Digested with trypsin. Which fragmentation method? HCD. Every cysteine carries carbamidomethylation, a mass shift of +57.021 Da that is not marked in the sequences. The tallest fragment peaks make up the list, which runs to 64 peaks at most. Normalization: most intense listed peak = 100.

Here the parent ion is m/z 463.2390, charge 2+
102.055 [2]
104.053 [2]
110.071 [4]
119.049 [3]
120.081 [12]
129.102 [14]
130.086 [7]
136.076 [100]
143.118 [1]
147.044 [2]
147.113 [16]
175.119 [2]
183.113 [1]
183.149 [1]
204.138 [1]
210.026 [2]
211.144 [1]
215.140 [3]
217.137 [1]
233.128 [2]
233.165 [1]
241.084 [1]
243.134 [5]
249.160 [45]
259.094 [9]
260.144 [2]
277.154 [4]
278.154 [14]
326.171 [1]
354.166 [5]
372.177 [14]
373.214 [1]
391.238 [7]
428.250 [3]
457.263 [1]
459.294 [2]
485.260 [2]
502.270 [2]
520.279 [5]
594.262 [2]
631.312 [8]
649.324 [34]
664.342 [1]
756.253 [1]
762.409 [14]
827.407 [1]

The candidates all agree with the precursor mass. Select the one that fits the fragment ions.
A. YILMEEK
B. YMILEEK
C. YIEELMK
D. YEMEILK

C, peptide YIEELMK. Count of matched b and y ions: 4 for A, 2 for B, 7 for C and 2 for D.

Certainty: near certain, 99%
Labelled peaks: 147.113: y1, 278.154: y2, 391.238: y3, 520.279: y4, 649.324: y5, 762.409: y6, 277.154: b2, 129.102: y1-H2O, 130.086: y1-NH3, 260.144: y2-H2O, 502.270: y4-H2O, 631.312: y5-H2O, 249.160: a2, 215.140: internal-IE-CO, 241.084: internal-EE-H2O, 243.134: internal-IE, 259.094: internal-EE, 354.166: internal-IEE-H2O, 372.177: internal-IEE, 485.260: internal-IEEL, 102.055: immonium E, 104.053: immonium M, 136.076: immonium Y